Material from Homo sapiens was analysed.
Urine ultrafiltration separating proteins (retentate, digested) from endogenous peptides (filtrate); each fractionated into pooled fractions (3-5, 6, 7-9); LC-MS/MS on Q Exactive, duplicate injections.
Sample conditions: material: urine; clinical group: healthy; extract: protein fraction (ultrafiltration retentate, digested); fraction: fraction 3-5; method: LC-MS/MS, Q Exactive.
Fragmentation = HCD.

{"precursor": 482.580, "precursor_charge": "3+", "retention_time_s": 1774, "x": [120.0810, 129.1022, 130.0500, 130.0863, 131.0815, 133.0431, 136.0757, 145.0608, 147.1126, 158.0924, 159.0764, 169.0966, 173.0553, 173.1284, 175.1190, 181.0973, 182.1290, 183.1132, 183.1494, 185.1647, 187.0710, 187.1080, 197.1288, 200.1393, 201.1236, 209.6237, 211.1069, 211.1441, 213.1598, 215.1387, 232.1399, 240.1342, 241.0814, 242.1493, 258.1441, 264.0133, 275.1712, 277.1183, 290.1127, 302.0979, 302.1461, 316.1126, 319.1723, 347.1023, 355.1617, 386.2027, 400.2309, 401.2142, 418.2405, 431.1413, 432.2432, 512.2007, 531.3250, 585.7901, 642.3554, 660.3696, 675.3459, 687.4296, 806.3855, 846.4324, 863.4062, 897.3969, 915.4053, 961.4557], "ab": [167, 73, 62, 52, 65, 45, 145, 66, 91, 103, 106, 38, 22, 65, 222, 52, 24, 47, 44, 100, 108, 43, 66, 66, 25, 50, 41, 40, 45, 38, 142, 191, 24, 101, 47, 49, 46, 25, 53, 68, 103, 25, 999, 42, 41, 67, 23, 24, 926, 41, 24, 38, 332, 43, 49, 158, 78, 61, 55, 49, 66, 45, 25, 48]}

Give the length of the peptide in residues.
Peptide length = 14 residues.

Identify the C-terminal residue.
Arginine (R).

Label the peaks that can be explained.
ion	m/z
y1 +R	175.1190
y2 +G	232.1399
y3 +S	319.1723
y4 +V	418.2405
y4 2+	209.6237
y5 +L	531.3250
y6 +E	660.3696
y8 +GE	846.4324
y9 +D	961.4557
b2 +GS	145.0608
b3 +I	258.1441
b4 +Q	386.2027
b9	915.4053
y1-NH3	158.0924
y3-NH3	302.1461
y4-H2O	400.2309
y4-NH3	401.2142
y6-H2O	642.3554
y11-H2O 2+	585.7901
b3-H2O	240.1342
b9-H2O	897.3969
int GE-CO	159.0764
int VS-H2O	169.0966
int DG	173.0553
int SI-CO	173.1284
int SI-H2O	183.1132
int LV-CO	185.1647
int GE	187.0710
int VS	187.1080
int SI	201.1236
int LV	213.1598
int IQ	242.1493
int DGE	302.0979
int GEE	316.1126
int DGEE	431.1413

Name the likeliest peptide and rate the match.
{"GSIQVDGEELVSGR": 0.99}

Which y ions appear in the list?
y1, y2, y3, y4, y5, y6, y8 and y9.

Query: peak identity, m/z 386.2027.
The signal at m/z 386.2027 is annotated b4: the first 4 residues (GSIQ), charge 1+.

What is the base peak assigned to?
m/z 319.1723 is due to y3, that is, the last 3 residues (SGR), charge 1+.